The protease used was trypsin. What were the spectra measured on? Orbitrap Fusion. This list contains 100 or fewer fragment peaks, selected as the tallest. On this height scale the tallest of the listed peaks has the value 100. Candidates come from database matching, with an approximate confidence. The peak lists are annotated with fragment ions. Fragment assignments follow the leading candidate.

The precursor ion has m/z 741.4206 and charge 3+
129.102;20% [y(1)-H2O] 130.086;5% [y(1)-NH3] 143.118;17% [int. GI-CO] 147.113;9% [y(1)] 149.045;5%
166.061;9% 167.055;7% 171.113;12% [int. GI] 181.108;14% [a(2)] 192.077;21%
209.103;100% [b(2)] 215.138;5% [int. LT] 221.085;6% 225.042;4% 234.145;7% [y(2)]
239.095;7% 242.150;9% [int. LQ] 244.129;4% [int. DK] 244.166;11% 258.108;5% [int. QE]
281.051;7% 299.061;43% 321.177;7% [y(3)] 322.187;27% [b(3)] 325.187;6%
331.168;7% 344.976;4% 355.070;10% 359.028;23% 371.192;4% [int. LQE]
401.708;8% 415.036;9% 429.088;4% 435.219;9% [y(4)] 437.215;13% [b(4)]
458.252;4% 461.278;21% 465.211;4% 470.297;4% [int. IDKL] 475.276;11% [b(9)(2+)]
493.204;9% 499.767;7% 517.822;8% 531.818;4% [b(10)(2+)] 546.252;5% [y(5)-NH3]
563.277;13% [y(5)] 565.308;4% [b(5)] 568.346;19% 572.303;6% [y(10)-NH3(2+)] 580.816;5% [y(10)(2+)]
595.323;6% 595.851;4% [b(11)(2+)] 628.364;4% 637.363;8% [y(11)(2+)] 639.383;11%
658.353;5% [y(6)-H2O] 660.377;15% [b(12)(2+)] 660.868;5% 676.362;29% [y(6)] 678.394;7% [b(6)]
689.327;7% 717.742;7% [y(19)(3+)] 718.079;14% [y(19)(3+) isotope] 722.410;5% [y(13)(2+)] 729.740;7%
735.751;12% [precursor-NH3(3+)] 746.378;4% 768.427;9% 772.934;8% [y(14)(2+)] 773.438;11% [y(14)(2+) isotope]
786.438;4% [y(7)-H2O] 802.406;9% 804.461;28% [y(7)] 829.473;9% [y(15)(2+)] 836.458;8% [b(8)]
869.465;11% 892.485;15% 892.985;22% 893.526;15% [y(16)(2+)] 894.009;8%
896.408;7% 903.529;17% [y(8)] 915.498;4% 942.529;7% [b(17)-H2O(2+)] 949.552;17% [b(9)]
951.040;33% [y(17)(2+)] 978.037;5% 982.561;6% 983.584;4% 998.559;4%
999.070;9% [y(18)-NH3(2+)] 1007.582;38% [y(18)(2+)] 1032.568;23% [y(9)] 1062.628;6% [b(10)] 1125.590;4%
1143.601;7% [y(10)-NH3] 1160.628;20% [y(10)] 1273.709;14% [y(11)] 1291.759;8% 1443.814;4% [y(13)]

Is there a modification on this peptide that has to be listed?
Negative.

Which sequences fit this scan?
AHIDKLTGILQEVKLQNSSK (99%)